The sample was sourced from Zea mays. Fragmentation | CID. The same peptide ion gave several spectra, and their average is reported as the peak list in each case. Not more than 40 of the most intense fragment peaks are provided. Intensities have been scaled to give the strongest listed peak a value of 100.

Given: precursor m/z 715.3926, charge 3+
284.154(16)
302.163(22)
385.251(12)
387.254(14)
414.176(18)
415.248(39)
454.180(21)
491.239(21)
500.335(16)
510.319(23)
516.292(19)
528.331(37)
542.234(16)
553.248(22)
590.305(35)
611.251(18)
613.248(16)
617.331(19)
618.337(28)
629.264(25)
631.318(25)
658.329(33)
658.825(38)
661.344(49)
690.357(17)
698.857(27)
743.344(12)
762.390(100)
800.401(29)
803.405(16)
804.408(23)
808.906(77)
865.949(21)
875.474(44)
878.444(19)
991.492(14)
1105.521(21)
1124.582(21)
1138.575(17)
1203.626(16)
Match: TSLLLPGMQQSLITAVADASK, probability 90%
Chemical formula: C93H162N24O31S | Monoisotopic mass: 2143.1559 Da | Share of listed intensity explained: 58% | Bonds covered: 9 of 20 | Order taken from the database: T1-L3, P6-Q9, Q10-L12, A17-K21
Fragment assignments:
y5	491.239
y6	590.305
y7	661.344
y8	762.390
y9	875.474
y12	1203.626
y16++	808.906
b3	302.163
b4	415.248
b5	528.331
y16-NH3++	800.401
b3-H2O	284.154
b5-H2O	510.319
b11-H2O	1138.575
a4	387.254
a5	500.335
int PGMQ	414.176
int PGMQQ	542.234
int PGMQQS	629.264